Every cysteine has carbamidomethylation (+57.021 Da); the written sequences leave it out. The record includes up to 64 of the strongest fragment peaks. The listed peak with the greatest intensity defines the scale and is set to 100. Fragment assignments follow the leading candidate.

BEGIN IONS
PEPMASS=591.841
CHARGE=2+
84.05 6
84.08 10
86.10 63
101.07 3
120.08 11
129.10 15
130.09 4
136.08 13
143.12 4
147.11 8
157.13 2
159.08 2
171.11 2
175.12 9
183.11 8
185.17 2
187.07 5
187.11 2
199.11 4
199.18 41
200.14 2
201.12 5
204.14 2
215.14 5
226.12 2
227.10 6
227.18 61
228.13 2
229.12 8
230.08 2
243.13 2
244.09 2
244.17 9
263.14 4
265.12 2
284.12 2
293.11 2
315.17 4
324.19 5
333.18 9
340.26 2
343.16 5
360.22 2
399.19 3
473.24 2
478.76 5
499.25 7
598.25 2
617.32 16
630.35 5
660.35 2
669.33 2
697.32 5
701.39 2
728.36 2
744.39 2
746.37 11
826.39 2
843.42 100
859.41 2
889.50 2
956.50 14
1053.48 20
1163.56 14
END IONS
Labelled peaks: y_1+ +K = 147.11, y_3+ +NV = 360.22, y_6+ +GAE = 617.32, y_7+ +E = 746.37, y_8+ +P = 843.42, y_9+ +L = 956.50, y_9++ = 478.76, b_2+ +IL = 227.18, b_3+ +L = 340.26, y_1-H2O+ = 129.10, y_1-NH3+ = 130.09, y_7-H2O+ = 728.36, y_8-NH3+ = 826.39, a_2+ = 199.18, int. EG-CO = 159.08, int. EG = 187.07, int. PE-CO = 199.11, int. PE = 227.10, int. EN = 244.09, int. PEG = 284.12, int. ENV = 343.16, int. PEGAEN = 598.25, immonium E-H2O = 84.05, immonium K-NH3 = 84.08, immonium L/I = 86.10
Candidate sequences:
1. ILLPEGAENVK, secure
Matched intensity: 68%
Bond coverage: 6 of 10
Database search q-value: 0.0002
From protein: Dolichyl-diphosphooligosaccharide--protein glycosyltransferase subunit 1 (BJF96_g1962, A0A2J8E4Q9)
Residues: 389-399
Order not shown by the fragments: G6-E8, N9-V10

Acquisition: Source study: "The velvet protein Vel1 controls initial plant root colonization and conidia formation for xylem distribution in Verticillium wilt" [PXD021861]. This sample is of Verticillium dahliae JR2 origin. Conditions of this sample: strain: JR2; material: mycelium; medium: potato dextrose medium; time: 72 h growth; extract: GFP-Trap affinity pull-down. Proteins were cut into peptides with trypsin. The mass spectrometer was Q Exactive HF. These are deconvoluted peaks, so an ion of higher charge, the precursor included, can appear at its 1+ m/z.